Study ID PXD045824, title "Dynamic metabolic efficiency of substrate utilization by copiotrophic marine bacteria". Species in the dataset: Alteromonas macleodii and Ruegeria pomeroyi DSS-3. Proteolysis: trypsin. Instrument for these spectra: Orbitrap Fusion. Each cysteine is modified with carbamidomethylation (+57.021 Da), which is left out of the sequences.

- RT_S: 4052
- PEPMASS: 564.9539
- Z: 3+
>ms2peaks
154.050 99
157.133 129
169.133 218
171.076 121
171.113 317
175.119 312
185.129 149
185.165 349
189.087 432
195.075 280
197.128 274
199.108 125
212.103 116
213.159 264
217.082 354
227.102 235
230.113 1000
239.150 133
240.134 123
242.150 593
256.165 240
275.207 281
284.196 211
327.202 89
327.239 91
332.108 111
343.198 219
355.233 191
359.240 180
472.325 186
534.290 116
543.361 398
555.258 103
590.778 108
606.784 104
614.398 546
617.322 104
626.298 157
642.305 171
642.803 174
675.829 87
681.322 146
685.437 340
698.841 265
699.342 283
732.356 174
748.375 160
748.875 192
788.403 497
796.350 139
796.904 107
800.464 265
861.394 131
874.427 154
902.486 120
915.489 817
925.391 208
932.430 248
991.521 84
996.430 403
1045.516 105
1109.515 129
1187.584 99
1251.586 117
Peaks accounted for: y2 = 275.207; y5 = 534.290; y6 = 681.322; y7 = 796.350; y8 = 925.391; y9 = 996.430; y10 = 1109.515; y10^2 = 555.258; y11^2 = 590.778; y12 = 1251.586; y12^2 = 626.298; y13^2 = 675.829; b2 = 230.113; b3 = 343.198; y6-64 = 617.322; y7-64 = 732.356; y8-64 = 861.394; y9-64 = 932.430; y10-64 = 1045.516; y12-64 = 1187.584; b2-18 = 212.103; internal VAA = 242.150; internal AAL = 256.165; internal LVA = 284.196; internal AALA = 327.202; internal LVAA = 355.233
Possible peptides:
1. TQLVAALAEDM[+15.9949]GSDKK (confidence 99%)
Modifications: oxidation on M11 | Monoisotopic mass: 1691.8400 Da | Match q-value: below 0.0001 | From protein: DNA-binding protein HU (hup, Q5LM20) | Position in protein: 4-19 | Measured neutral mass: 1691.840 Da